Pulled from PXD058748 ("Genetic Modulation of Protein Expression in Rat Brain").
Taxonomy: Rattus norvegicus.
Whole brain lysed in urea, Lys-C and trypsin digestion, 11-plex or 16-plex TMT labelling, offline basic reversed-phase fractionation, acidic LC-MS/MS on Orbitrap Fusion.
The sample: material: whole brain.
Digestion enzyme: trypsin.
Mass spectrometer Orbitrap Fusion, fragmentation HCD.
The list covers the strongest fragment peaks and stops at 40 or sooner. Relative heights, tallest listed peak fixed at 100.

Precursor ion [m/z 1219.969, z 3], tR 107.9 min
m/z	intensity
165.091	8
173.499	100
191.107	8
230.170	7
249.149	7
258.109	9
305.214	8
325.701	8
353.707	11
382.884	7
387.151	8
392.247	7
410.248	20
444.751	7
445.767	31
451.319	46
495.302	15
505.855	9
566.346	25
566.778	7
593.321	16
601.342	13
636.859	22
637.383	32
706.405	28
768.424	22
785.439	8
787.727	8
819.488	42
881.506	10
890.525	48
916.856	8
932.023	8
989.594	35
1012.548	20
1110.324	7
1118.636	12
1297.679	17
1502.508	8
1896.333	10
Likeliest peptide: [TMTpro]-SSNLLAVETASLEEQLQGWGEVMLMADK[TMTpro]
Certainty: almost certain
Elemental formula: C147[13C]14H263N35[15N]4O52S2 | Calculated mass: 3656.8927 Da | Observed mass: 3656.885 Da | Residues the ladder does not order: S2-N3, T9-W19, G20-V22
Peak identities:
451.319: y(1)
566.346: y(2)
637.383: y(3)
768.424: y(4)
881.506: y(5)
1012.548: y(6)
1297.679: y(9)
392.247: b(1)
593.321: b(3)
706.405: b(4)
819.488: b(5)
890.525: b(6)
989.594: b(7)
1118.636: b(8)
258.109: int(EQ)
387.151: int(EEQ)
305.214: tag ion